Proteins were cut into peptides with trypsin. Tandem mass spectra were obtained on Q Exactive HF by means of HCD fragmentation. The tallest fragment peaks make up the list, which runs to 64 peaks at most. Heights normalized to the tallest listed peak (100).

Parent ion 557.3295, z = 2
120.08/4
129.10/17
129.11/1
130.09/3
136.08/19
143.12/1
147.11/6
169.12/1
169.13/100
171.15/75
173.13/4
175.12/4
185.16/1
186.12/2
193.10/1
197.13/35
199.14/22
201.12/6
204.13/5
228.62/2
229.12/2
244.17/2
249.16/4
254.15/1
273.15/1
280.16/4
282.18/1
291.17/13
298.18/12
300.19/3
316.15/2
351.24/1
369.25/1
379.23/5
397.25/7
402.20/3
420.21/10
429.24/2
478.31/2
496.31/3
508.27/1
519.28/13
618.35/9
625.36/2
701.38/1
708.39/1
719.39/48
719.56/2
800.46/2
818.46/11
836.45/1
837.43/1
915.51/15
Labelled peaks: 169.13: int VP-CO, 171.15: a2, 719.39: y7, 197.13: int VP, 199.14: b2, 129.10: y1-H2O, 915.51: y9, 519.28: y5, 291.17: y3, 298.18: int PVT, 818.46: y8, 420.21: y4, 618.35: y6, 397.25: int VPVT, 147.11: y1, 201.12: int VT, 204.13: y2, 280.16: int PVT-H2O, 173.13: int VT-CO, 130.09: y1-NH3, 300.19: int VTV, 402.20: y4-H2O, 496.31: b5, 229.12: int VE, 429.24: int TVVE, 316.15: int VES, 186.12: y2-H2O, 625.36: int PVTVVE, 478.31: b5-H2O, 701.38: y7-H2O, 282.18: int VTV-H2O, 273.15: y3-H2O
Shortlist: {"VVPVTVVESGK": "99%"}
Chemical formula: C50H88N12O16; Monoisotopic mass: 1112.6441 Da; Intensity explained: 89%; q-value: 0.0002; Observed mass: 1112.644 Da; Order taken from the database: none